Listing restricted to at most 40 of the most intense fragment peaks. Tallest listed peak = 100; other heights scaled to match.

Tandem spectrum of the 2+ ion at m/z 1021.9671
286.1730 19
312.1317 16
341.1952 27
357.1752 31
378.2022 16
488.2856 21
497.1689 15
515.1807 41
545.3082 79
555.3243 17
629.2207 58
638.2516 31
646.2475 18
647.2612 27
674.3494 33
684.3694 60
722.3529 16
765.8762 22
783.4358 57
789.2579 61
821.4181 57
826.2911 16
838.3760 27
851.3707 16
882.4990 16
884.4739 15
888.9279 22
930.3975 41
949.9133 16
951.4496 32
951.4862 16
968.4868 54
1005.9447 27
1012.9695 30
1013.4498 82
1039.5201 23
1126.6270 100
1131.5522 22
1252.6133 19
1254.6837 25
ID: C[Pyro-carbamidomethyl]ELENC[Carbamidomethyl]QPFVVETLHGK [moderate, 70%]; else anything else [very weak, 30%]
Identified fragments: 341.1952 (y3); 357.1752 (LEN internal); 497.1689 (b4-H2O); 515.1807 (b4); 555.3243 (y5); 629.2207 (b5); 684.3694 (y6); 783.4358 (y7); 789.2579 (b6); 882.4990 (y8); 1012.9695 (prec-H2O^2); 1013.4498 (prec-NH3^2); 1126.6270 (y10); 1254.6837 (y11)

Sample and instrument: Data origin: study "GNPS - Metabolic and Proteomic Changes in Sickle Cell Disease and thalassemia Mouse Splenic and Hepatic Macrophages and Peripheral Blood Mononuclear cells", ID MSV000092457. Biological source: Mus musculus. The digesting enzyme was trypsin. Acquisition instrument: timsTOF Pro 2.